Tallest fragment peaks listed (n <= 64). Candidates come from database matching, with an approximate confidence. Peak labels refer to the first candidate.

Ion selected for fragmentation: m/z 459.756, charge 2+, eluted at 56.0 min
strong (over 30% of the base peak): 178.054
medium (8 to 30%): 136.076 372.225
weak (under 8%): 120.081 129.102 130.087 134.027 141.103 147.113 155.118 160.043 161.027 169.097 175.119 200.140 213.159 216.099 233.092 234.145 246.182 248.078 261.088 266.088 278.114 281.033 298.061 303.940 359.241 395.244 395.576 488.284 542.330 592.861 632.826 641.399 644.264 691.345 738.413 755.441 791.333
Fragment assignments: {"y1": 147.113, "y4": 372.225, "y6": 542.330, "y7": 641.399, "y8": 755.441, "b2": 278.114, "y1-H2O": 129.102, "y1-NH3": 130.087, "y2-H2O": 200.140, "y8-NH3": 738.413, "b2-NH3": 261.088, "immonium Y": 136.076}
First choice: YNVGLPGAK, almost certain, 99%
Calculated monoisotopic mass: 917.4971 Da | Intensity explained: 26% | Organism: Mus musculus | Observed mass: 917.497 Da | Cleavage: one end was not made by the enzyme | Residues the ladder does not order: G4-L5, P6-A8

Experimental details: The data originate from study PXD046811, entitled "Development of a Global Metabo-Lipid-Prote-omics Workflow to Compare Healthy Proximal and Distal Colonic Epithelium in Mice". Sample: Mus musculus. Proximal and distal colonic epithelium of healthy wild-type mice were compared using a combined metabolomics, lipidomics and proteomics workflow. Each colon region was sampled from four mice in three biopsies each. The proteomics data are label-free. Experimental condition: genotype: wild type; health: healthy. Proteolysis was carried out with trypsin. Instrument = Q Exactive HF-X; fragmentation = HCD.